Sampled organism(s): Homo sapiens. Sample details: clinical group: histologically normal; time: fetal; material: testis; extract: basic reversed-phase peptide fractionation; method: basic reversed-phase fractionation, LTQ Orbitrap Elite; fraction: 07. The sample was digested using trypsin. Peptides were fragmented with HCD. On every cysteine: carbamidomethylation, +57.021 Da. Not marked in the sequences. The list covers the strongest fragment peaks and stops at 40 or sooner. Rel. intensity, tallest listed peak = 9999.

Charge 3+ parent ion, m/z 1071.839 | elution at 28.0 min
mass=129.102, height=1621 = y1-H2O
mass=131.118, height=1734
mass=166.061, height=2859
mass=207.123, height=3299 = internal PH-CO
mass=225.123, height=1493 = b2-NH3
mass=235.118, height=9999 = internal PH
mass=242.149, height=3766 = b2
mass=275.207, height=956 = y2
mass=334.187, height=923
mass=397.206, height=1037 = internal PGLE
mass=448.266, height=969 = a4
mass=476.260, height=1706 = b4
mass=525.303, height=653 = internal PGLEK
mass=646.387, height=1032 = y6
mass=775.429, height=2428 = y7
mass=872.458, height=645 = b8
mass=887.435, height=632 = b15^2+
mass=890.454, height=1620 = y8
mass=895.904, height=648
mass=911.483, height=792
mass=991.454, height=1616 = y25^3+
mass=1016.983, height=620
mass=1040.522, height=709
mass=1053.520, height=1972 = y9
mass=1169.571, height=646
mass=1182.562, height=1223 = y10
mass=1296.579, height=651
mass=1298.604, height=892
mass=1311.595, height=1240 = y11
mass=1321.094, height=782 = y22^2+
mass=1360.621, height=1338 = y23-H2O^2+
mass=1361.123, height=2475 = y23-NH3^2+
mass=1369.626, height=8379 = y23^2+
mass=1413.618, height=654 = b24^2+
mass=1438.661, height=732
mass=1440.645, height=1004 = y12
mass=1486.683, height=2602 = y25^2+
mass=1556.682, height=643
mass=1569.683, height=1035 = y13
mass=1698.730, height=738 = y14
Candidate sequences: {"LQPHPGLEKKEEEEEEEEYDEGSNLKK": "99%"}
Molecular formula: C137H213N35O54; Theoretical neutral mass: 3212.4997 Da; Bonds covered: 15 of 26; Source protein: Malectin (MLEC, Q14165); Protein's organism: Homo sapiens; Observed mass: 3212.495 Da; Order not shown by the fragments: L1-Q2, P3-H4, G6-E8, K9-E13, G22-N24